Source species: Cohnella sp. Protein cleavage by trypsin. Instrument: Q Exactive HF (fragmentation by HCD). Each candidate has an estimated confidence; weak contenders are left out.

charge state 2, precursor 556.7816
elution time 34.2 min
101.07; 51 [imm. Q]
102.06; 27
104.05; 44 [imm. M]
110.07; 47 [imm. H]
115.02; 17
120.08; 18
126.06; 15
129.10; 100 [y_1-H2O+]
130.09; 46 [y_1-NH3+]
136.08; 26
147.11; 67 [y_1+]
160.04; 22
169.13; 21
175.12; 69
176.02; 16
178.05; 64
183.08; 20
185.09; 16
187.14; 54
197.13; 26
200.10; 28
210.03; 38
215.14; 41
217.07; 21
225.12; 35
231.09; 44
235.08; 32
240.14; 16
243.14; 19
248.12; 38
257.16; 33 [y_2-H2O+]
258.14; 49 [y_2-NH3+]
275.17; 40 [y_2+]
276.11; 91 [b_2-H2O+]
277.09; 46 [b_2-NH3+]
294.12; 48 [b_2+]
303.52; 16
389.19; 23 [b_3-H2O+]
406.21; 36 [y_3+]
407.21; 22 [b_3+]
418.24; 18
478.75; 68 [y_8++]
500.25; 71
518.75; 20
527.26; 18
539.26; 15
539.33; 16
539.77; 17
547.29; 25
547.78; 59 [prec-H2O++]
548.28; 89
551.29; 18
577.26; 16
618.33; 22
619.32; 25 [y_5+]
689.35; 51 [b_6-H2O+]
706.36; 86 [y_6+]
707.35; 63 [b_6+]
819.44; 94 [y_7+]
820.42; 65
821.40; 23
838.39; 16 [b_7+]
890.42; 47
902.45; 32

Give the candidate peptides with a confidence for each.
[+42.0106]-NHISNVMQK (probable)

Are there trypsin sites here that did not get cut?
No missed sites.

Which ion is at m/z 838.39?
m/z 838.39 represents b_7+, namely the first 7 residues (NHISNVM), charge 1+.

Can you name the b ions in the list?
b2, b3, b6 and b7.

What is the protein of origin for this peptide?
LuxR family transcriptional regulator of spore coat protein (DFP98_115180, A0A3D9JNH4, Cohnella phaseoli), residues 45 to 53 (not unique: other genes encoding it, 1).